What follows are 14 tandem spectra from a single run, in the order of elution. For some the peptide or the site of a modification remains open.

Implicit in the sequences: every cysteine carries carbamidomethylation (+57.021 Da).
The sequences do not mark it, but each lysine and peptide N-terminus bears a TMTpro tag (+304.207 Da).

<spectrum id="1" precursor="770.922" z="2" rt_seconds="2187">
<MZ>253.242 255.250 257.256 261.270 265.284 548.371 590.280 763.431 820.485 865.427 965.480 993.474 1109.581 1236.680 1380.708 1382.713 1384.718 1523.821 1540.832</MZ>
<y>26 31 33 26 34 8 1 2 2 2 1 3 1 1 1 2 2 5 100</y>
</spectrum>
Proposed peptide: QQCGSQPK
Reliability: fairly confident, 90%
Lower-ranked matches: none found
Formula: C52[13C]14H111N15[15N]4O20S; Neutral mass: 1539.829 Da
Fragment matches: 1540.83: p, 548.37: y2, 993.47: b6, 820.49: y5, 865.43: b5, 965.48: a6

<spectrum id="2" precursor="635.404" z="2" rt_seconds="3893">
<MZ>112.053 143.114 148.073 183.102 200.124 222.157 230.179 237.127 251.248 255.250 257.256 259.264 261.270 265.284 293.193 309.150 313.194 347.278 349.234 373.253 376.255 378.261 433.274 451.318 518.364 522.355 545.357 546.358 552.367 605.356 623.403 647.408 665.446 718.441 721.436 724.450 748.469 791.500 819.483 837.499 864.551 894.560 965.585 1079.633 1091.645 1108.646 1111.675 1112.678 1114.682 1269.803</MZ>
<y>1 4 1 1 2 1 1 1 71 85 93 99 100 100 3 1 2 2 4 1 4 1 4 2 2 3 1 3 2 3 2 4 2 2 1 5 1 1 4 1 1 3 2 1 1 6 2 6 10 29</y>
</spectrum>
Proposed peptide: AGITTAK
Reliability: fairly confident, 90%
Lower-ranked matches: none found
Formula: C44[13C]14H102N10[15N]4O16; Protein match: Carnitine O-palmitoyltransferase 2, mitochondrial (Cpt2, G3GTN3); Species: Cricetulus griseus; Neutral mass: 1268.793 Da
Fragment matches: 1269.80: p, 724.45: y4, 819.48: b6, 433.27: b2, 376.26: b1, 647.41: b4, 522.36: y2, 894.56: y6, 546.36: b3, 451.32: y1, 518.36: a3, 623.40: y3

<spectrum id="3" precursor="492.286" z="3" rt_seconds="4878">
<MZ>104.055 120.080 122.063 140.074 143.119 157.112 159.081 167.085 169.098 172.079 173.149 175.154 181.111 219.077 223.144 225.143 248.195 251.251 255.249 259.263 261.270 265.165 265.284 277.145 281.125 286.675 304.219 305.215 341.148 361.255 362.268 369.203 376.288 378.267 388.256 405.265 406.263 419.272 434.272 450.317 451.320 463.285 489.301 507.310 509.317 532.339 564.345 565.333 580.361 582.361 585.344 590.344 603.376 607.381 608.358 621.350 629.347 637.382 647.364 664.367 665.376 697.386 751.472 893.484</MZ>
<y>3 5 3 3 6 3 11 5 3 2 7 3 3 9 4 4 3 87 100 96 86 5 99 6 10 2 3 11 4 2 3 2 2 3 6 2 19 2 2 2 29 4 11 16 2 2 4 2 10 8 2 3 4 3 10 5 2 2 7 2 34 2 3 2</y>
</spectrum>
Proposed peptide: TTTGLDMK
Reliability: confident, 99%
Lower-ranked matches: none found
Formula: C51[13C]14H113N11[15N]4O20S; Protein match: T-complex protein 1 subunit beta (Cct2, G3HZ42); Species: Cricetulus griseus; Neutral mass: 1473.836 Da
Fragment matches: 665.38: b4, 451.32: y1, 406.26: b1, 507.31: b2, 305.22: whole tag, 489.30: b2-H2O, 580.36: a3, 608.36: b3, 582.36: y2, 647.36: b4-H2O, 590.34: b3-H2O, 104.06: immonium M, 378.27: a1, 893.48: b6, 637.38: a4, 697.39: y3, 565.33: y2-NH3

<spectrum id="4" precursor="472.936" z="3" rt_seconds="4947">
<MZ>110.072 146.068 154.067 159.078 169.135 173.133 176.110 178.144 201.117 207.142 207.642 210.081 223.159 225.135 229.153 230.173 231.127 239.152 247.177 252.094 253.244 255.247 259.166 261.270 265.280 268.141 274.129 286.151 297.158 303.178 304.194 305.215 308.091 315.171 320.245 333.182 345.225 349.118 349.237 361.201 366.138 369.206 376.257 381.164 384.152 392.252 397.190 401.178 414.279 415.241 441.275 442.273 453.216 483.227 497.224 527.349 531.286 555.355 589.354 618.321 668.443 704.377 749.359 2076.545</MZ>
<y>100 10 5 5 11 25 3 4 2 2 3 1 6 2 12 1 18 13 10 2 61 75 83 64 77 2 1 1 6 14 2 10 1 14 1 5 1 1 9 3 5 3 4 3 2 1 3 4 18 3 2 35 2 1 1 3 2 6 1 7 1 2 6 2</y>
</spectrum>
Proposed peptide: HLLMSIDQR
Reliability: confident, 99%
Lower-ranked matches: none found
Formula: C55[13C]7H106N16[15N]2O17S; Protein match: Small ribosomal subunit protein uS15m (Mrps15, A0A9J7GMX5); Species: Cricetulus griseus; Neutral mass: 1415.786 Da
Fragment matches: 110.07: immonium H, 442.27: b1, 414.28: a1, 303.18: y2, 305.22: whole tag, 618.32: y5, 749.36: y6, 555.36: b2, 401.18: y3-NH3, 531.29: y4, 286.15: y2-NH3, 668.44: b3

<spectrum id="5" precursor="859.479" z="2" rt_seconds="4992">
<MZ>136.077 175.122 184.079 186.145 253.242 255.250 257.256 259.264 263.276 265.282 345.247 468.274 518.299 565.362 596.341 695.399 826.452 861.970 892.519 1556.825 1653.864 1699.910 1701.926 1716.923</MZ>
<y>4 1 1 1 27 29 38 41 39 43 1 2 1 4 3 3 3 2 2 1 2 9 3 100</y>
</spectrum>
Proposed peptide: YQVMNNVNK
Reliability: fairly confident, 90%
Lower-ranked matches: none found
Formula: C63[13C]14H126N16[15N]4O21S; Neutral mass: 1716.943 Da
Fragment matches: 136.08: immonium Y, 565.36: y2, 695.40: b3, 826.45: b4, 596.34: b2, 892.52: y5, 468.27: b1

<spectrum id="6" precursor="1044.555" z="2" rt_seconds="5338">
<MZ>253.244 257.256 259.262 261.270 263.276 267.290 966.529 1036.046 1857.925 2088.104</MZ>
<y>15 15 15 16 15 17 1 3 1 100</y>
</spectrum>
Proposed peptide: LASAQESMCQQVK
Reliability: tentative, 60%
Lower-ranked matches: none found
Neutral mass: 2087.095 Da
Fragment matches: 2088.10: p, 1036.05: p-NH3^2+, 966.53: y5

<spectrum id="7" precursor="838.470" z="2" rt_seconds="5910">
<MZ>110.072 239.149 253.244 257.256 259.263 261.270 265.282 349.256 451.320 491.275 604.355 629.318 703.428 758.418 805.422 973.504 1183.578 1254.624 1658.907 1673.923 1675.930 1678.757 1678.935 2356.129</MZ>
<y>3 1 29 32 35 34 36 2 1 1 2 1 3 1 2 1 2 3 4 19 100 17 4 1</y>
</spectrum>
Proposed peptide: GELVTNCFK
Reliability: fairly confident, 90%
Lower-ranked matches: none found
Formula: C62[13C]14H124N14[15N]4O21S; Protein match: Cullin-1 (Cul1, G3GXG0); Species: Cricetulus griseus; Neutral mass: 1674.925 Da
Fragment matches: 1675.93: p, 703.43: b4, 604.36: b3, 758.42: y3, 973.50: y5, 451.32: y1, 491.28: b2

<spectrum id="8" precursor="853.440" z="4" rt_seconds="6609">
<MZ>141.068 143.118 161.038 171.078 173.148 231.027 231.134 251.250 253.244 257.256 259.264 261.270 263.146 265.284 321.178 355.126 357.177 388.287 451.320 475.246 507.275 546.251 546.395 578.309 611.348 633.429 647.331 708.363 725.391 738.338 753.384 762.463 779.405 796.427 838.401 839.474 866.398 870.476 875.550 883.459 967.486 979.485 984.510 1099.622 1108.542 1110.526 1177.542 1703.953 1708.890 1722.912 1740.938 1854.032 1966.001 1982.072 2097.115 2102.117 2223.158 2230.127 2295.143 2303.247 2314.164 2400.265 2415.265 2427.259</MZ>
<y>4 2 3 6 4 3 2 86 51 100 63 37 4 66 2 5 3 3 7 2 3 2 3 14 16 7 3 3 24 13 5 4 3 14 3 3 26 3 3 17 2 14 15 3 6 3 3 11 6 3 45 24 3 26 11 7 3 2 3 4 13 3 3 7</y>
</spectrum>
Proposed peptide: DSACQLESLKLENCGITSANCK
Reliability: confident, 99%
Lower-ranked matches: none found
Formula: C123[13C]21H243N33[15N]6O48S3; Protein match: Ribonuclease inhibitor (Rnh1, A0A061IDQ0); Species: Cricetulus griseus; Neutral mass: 3409.731 Da
Fragment matches: 1740.94: b10, 866.40: b5, 1854.03: b11, 725.39: y3, 883.46: y5, 611.35: y2, 984.51: y6, 578.31: b3, 796.43: y4, 979.49: b6, 2314.16: b15, 738.34: b4, 2097.12: b13, 2427.26: b16, 451.32: y1, 633.43: int SLK, 1108.54: b7, 2303.25: y15, 762.46: int ESLK, 708.36: y3-NH3, 507.28: b2, 1177.54: b8-H2O, 838.40: a5, 1722.91: b10-H2O, 357.18: int LEN, 779.41: y4-NH3, 2415.27: y16-NH3, 967.49: y6-NH3

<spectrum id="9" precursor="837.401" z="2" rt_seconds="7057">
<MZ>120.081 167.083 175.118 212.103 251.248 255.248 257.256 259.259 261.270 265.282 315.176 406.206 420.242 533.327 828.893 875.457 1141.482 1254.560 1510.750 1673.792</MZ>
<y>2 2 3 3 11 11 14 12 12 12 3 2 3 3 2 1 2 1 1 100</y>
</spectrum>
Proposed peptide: DIPNMFMDSSGR
Reliability: fairly confident, 90%
Lower-ranked matches: none found
Formula: C64[13C]7H113N17[15N]2O23S2; Protein match: Erlin (Erlin2, G3H1G8); Species: Cricetulus griseus; Neutral mass: 1672.787 Da
Fragment matches: 1673.79: p, 175.12: y1, 533.33: b2, 420.24: b1, 120.08: immonium F, 1141.48: y10, 406.21: y4, 828.89: p-NH3^2+, 1254.56: y11, 875.46: b5

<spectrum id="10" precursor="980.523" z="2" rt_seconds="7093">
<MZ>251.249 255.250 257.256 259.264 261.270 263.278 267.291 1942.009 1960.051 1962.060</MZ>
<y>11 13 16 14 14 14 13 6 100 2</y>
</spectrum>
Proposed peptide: DGTLFAWNNGEK
Reliability: tentative, 60%
Lower-ranked matches: none found
Neutral mass: 1959.031 Da
Fragment matches: 1960.05: p

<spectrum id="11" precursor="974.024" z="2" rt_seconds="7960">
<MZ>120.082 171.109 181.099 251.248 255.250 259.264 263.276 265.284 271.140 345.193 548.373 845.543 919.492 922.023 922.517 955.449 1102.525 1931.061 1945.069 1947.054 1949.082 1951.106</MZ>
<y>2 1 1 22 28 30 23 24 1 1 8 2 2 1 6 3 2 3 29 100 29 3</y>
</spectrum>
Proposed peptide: VCFEDFPTVPK
Reliability: fairly confident, 90%
Lower-ranked matches: none found
Formula: C78[13C]14H141N15[15N]4O24S; Neutral mass: 1946.033 Da
Fragment matches: 1947.05: p, 548.37: y2, 955.45: b5, 120.08: immonium F, 845.54: y5, 1102.53: b6

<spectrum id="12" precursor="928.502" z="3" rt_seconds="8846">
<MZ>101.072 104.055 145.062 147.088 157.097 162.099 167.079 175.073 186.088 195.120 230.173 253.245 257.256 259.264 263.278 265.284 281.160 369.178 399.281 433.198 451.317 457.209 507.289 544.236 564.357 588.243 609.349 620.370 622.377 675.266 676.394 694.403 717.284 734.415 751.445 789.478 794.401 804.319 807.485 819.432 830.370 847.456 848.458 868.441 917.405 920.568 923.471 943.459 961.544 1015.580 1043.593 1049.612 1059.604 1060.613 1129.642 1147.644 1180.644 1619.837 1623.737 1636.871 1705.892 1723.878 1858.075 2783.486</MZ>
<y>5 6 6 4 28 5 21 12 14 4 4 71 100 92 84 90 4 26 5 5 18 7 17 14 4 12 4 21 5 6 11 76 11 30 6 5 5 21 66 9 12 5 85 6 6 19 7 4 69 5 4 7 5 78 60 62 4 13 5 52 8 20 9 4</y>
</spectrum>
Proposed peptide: AMLNNLVSPSSGQMELLENK
Reliability: confident, 99%
Lower-ranked matches: none found
Formula: C107[13C]14H205N27[15N]4O38S2; Neutral mass: 2782.484 Da
Fragment matches: 848.46: b5, 1060.61: b7, 694.40: y3, 961.54: b6, 807.49: y4, 1147.64: b8, 1129.64: b8-H2O, 734.42: b4, 620.37: b3, 1723.88: y13, 920.57: y5, 451.32: y1, 507.29: b2, 186.09: int GQ, 588.24: int PSSGQM, 676.39: y3-H2O, 1049.61: y6, 789.48: y4-H2O, 101.07: immonium Q, 2783.49: p, 1043.59: b7-NH3, 1180.64: y7

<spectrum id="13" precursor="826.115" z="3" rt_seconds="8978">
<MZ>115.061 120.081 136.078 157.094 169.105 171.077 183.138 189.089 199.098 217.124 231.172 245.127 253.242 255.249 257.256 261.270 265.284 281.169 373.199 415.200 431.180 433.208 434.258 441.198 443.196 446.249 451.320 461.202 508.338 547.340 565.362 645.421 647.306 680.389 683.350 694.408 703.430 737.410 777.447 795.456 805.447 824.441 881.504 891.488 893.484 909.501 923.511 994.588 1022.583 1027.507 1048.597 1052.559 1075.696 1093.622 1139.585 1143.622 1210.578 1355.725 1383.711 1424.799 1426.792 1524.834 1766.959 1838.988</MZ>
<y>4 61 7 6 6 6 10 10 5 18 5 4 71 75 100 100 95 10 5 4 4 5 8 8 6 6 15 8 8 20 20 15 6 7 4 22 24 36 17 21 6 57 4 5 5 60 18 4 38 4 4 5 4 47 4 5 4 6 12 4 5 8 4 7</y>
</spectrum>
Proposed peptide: EIFTNLAPFSEVSGDGGK
Reliability: confident, 99%
Lower-ranked matches: none found
Formula: C99[13C]14H176N22[15N]4O35; Neutral mass: 2475.323 Da
Fragment matches: 120.08: immonium F, 909.50: b5, 824.44: y6, 1093.62: b7, 1022.58: b6, 737.41: y5, 694.41: b3, 795.46: b4, 565.36: y3, 547.34: b2, 923.51: y7, 777.45: b4-H2O, 451.32: y1, 1383.71: y11, 508.34: y2, 461.20: int PFSE, 434.26: b1, 680.39: y4, 647.31: int PFSEVS, 1052.56: y8, 891.49: b5-H2O, 1139.59: y9, 245.13: int PF, 881.50: a5, 994.59: a6, 683.35: y11-H2O^2+

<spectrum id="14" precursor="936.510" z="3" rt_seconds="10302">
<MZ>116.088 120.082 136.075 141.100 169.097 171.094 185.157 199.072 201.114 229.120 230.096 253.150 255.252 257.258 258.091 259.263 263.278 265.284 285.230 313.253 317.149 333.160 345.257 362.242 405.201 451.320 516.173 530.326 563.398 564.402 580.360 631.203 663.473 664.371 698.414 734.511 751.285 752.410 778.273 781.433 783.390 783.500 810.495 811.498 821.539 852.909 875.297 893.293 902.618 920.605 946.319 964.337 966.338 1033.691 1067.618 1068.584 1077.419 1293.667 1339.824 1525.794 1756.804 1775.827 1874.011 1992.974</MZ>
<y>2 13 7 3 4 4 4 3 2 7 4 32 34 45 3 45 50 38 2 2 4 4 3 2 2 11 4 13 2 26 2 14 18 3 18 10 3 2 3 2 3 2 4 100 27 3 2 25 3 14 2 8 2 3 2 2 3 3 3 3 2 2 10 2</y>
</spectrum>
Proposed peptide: GPAPALPCEEDFDALVSAVIK
Reliability: confident, 99%
Lower-ranked matches: none found
Formula: C114[13C]14H205N25[15N]4O38S; Protein match: DNA-binding protein SMUBP-2 (Ighmbp2, G3IEZ7); Species: Cricetulus griseus; Neutral mass: 2806.508 Da
Fragment matches: 811.50: b6, 821.54: y5, 564.40: y2, 698.41: b5, 663.47: y3, 920.61: y6, 631.20: int PCEED, 530.33: b3, 120.08: immonium F, 451.32: y1, 734.51: y4, 516.17: int PCEE, 778.27: int PCEEDF, 1033.69: y7, 783.50: a6, 1756.80: b14-H2O, 1068.58: b8

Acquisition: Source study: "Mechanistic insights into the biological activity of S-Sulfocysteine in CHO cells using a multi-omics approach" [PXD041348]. The origin of the sample is Cricetulus griseus. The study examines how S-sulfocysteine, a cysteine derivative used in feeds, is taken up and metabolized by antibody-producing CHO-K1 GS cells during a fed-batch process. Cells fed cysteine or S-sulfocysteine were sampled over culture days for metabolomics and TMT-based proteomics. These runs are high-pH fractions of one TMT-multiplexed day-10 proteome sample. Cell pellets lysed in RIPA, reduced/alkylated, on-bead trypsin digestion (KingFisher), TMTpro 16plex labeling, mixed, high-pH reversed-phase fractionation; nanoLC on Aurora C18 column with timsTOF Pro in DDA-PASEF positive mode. The sample: run type: fraction series; strain: CHO-K1 GS; material: cells; extract: tryptic peptides, high pH reversed-phase fraction; fraction: fraction 3. The enzyme used for digestion was trypsin. Spectrometer: timsTOF Pro.